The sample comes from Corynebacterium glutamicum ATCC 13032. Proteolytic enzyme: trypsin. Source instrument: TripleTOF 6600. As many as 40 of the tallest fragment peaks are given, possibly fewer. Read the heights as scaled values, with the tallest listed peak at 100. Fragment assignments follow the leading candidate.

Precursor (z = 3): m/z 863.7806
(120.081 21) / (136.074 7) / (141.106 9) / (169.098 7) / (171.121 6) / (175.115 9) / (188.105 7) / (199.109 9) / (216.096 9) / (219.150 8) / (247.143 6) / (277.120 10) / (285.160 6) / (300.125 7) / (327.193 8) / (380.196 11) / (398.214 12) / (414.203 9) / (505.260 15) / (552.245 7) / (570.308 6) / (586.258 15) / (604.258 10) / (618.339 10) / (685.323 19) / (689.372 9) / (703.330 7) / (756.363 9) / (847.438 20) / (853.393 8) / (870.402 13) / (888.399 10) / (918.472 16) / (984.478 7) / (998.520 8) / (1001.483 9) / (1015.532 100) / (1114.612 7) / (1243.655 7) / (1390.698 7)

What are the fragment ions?
175.115: y1, 505.260: y5, 618.339: y6, 689.372: y7, 847.438: y9, 918.472: y10, 1015.532: y11, 1114.612: y12, 1243.655: y13, 1390.698: y14, 216.096: b2, 604.258: b6, 703.330: b7, 888.399: b9, 1001.483: b10, 998.520: y11-NH3, 586.258: b6-H2O, 685.323: b7-H2O, 756.363: b8-H2O, 870.402: b9-H2O, 984.478: b10-NH3, 188.105: a2, 169.098: int. PA, 219.150: int. VF-CO, 247.143: int. VF, 120.081: imm(F)

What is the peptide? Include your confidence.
{"NTTDTAVANLVVFEVPAGTAIGAAMR": "99%"}

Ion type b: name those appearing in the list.
b2, b6, b7, b9 and b10.

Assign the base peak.
Peak at m/z 1015.532, assigned y11: the last 11 residues (PAGTAIGAAMR), charge 1+.